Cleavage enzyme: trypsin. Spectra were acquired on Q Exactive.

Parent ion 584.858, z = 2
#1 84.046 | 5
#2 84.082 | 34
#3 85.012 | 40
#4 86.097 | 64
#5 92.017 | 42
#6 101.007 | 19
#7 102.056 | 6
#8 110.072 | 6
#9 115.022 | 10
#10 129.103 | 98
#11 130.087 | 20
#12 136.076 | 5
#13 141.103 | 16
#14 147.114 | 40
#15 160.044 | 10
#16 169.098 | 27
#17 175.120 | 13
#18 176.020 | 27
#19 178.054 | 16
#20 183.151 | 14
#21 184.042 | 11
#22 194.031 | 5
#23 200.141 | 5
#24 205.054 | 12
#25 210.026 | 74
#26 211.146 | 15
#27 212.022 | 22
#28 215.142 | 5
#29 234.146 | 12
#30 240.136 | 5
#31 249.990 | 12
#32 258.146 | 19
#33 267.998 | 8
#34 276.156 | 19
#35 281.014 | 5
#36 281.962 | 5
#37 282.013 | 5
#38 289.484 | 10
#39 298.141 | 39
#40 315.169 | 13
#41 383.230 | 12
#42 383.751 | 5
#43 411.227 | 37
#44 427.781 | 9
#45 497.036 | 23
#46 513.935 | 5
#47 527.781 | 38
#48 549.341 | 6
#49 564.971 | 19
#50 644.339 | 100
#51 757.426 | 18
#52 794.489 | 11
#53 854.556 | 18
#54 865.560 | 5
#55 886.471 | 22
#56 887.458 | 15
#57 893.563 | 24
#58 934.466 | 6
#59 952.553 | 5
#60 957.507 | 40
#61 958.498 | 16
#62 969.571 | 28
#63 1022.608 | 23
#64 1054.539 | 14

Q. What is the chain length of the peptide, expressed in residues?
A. Number of residues: 10.

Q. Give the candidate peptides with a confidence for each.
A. AKDLRPIVEK
ID confidence: 0.99

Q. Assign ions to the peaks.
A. imm E-H2O = 84.05, imm K-NH3 = 84.08, imm L/I = 86.10, imm E = 102.06, y1-H2O+ = 129.10, y1-NH3+ = 130.09, y1+ = 147.11, b2+ = 200.14, y2-H2O+ = 258.15, y2+ = 276.16, b3-NH3+ = 298.14, b3+ = 315.17, b4-NH3+ = 411.23, y7++ = 427.78, y9++ = 549.34, b7+ = 794.49, y7+ = 854.56, b8+ = 893.56, y8-NH3+ = 952.55, y8+ = 969.57, b9+ = 1022.61
Looks chimeric with: IPAELPEAATR (2+), giving y1+ = 175.12, b2+ = 211.15, y6+ = 644.34, y7+ = 757.43, y8+ = 886.47, y9+ = 957.51